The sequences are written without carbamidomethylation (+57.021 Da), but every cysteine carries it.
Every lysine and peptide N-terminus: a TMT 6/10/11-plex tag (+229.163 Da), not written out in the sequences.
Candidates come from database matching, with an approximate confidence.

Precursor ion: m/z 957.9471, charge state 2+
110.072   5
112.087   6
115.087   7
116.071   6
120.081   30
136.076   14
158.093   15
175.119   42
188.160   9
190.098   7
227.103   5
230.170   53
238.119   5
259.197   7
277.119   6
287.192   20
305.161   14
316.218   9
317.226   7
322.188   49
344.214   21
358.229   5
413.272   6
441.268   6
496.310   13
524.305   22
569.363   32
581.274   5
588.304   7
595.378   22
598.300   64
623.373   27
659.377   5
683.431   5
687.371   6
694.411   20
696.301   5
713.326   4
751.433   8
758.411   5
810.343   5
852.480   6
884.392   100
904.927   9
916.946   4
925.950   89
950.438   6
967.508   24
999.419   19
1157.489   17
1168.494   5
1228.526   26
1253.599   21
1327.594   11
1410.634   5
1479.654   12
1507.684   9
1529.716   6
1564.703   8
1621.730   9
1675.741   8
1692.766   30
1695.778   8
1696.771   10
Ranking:
* GGPM[+15.9949]VAGTDGNDFEFR	confident
Formula: C79[13C]4H124N21[15N]O28S; Theoretical neutral mass: 1913.8781 Da; Matched intensity: 77%; Precursor neutral mass: 1913.880 Da; Stretches of unproven order: G7-T8, G10-N11, F13-E14
Ions assigned: 112.087: R-NH3 immonium, 120.081: F immonium, 158.093: y1-NH3, 175.119: y1, 230.170: cleaved tag, 259.197: a1, 277.119: internal-FE, 287.192: b1, 305.161: y2-NH3, 316.218: a2, 322.188: y2, 344.214: b2, 413.272: a3, 441.268: b3, 524.305: b4-CH4SO, 581.274: y4-NH3, 588.304: b4, 598.300: y4, 623.373: b5-CH4SO, 659.377: a5, 687.371: b5, 694.411: b6-CH4SO, 696.301: y5-NH3, 713.326: y5, 751.433: b7-CH4SO, 758.411: b6, 810.343: y6-NH3, 852.480: b8-CH4SO, 884.392: y7, 925.950: precursor-CH4SO^2, 967.508: b9-CH4SO, 999.419: y8, 1157.489: y10, 1228.526: y11, 1253.599: b12-CH4SO, 1327.594: y12, 1410.634: y13-CH4SO, 1507.684: y14-CH4SO, 1529.716: b14-CH4SO, 1564.703: y15-CH4SO

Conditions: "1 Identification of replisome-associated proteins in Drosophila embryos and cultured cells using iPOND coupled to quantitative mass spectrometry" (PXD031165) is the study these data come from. The biological source of the sample is Drosophila melanogaster. Experimental condition: extract: iPOND streptavidin pull-down of EdU-labelled nascent chromatin; multiplexed conditions: EdU pulse and thymidine chase replicates. The proteins underwent trypsin digestion. Fragmentation was carried out by HCD.